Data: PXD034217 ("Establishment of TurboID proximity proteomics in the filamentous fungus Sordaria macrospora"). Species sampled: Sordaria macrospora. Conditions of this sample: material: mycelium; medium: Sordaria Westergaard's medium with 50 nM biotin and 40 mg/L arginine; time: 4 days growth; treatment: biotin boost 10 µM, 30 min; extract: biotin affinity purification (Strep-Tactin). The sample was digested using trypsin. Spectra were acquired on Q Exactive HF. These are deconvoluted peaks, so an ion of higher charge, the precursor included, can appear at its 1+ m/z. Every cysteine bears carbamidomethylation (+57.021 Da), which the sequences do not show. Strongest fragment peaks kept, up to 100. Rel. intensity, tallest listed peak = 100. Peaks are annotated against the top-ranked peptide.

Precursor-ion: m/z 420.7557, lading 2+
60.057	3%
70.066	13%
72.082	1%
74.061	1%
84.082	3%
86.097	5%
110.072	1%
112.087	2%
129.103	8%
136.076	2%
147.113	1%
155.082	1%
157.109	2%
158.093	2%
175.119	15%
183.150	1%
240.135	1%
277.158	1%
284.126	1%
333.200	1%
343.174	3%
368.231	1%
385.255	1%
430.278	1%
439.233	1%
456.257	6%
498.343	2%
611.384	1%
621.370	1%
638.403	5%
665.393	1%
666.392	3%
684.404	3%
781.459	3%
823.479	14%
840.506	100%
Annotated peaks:
175.12 y1 +R
385.26 y3 +PL
498.34 y4 +L
684.40 y6 +EG
343.17 b3 +REG
456.26 b4 +L
277.16 b5++ +P
666.39 b6 +L
157.11 y1-H2O
158.09 y1-NH3
368.23 y3-NH3
439.23 b4-NH3
638.40 a6
840.51 p
70.07 immonium P
86.10 immonium L/I
112.09 immonium R-NH3
Likeliest peptide: REGLPLR
Chance of being right: 98%
Theoretical neutral mass: 839.4977 Da
Bonds covered: 5 of 6
From protein: 5-methyltetrahydropteroyltriglutamate--homocysteine S-methyltransferase (SMACR_05345, A0A8S8ZWH3)
Residues: 614-620
Neutral mass: 839.497 Da
Termini: one end was not made by the enzyme
Order taken from the database: E2-G3